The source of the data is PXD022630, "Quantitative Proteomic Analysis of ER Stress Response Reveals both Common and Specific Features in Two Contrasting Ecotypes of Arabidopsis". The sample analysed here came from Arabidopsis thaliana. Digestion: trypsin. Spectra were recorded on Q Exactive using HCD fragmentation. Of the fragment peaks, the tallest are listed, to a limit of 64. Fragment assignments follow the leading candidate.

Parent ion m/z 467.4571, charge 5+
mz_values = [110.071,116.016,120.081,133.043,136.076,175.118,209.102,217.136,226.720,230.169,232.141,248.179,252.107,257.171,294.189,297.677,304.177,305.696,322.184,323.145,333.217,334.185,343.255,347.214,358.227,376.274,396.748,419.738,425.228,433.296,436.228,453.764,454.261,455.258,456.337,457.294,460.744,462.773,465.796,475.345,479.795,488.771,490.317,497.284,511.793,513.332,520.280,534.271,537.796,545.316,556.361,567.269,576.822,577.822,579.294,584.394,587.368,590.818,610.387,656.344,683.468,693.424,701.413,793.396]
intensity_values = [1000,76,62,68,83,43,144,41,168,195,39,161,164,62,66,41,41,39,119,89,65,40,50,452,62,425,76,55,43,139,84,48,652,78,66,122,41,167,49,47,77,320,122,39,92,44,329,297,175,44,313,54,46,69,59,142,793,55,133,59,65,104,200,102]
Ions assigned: 110.071 is H immonium, 587.368 is y4, 454.261 is b6^2, 347.214 is b4^2, 376.274 is y1, 556.361 is b3, 534.271 is b7^2, 701.413 is y5, 230.169 is cleaved tag, 252.107 is internal HN, 209.102 is internal AH, 433.296 is y2, 490.317 is y3, 457.294 is b2, 322.184 is internal LAH, 693.424 is b4, 511.793 is y8^2, 323.145 is internal AHN, 436.228 is internal LAHN, 455.258 is y7^2, 396.748 is b5^2, 133.043 is C(cam) immonium, 294.189 is y4^2, 358.227 is b1, 656.344 is b9^2, 419.738 is y6^2, 590.818 is b8^2
Candidate sequences:
#1 [+229.1629]-QVVHVDC[+57.0215]IMLAHNPGGK[+229.1629] - high, 99%
Modified residues: a TMT 6/10/11-plex tag on the N-terminus, carbamidomethylation on C7 and a TMT 6/10/11-plex tag on K17; Formula: C96[13C]8H171N27[15N]2O27S2; Monoisotopic mass: 2332.2550 Da; Precursor error: -2.5 ppm; Explained intensity: 66%; Backbone bonds with an ion: 16 of 16; Neutral mass: 2332.249 Da; Order not shown by the fragments: none